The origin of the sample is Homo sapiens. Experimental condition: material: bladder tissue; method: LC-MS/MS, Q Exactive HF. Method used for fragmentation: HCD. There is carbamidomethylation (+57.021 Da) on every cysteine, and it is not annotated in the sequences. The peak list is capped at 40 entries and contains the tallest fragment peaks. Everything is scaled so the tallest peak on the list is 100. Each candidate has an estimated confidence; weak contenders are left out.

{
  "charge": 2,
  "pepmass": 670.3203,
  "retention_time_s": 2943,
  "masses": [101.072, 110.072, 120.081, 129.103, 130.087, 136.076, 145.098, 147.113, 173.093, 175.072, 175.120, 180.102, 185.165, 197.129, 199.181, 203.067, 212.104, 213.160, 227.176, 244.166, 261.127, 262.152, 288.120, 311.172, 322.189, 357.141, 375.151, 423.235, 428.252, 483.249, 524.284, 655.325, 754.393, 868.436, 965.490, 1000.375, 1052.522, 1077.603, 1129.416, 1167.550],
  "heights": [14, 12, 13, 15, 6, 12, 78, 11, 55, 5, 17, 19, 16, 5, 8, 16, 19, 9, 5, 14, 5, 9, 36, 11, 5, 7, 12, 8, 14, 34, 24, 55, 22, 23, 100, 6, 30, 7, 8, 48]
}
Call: TADSPNVMTTFR
Confidence: firm, 99%
Also possible: none close
Calculated mass: 1338.6238 Da
Species: Homo sapiens
Neutral mass: 1338.626 Da
Order taken from the database: T1-A2
Peak identities: 120.081: Imm-F, 145.098: a2, 173.093: b2, 175.072: internal DS-CO, 175.120: y1, 203.067: internal DS, 212.104: internal PN, 288.120: b3, 311.172: internal PNV, 322.189: y2, 357.141: b4-H2O, 375.151: b4, 423.235: y3, 483.249: y8++, 524.284: y4, 655.325: y5, 754.393: y6, 868.436: y7, 965.490: y8, 1052.522: y9, 1167.550: y10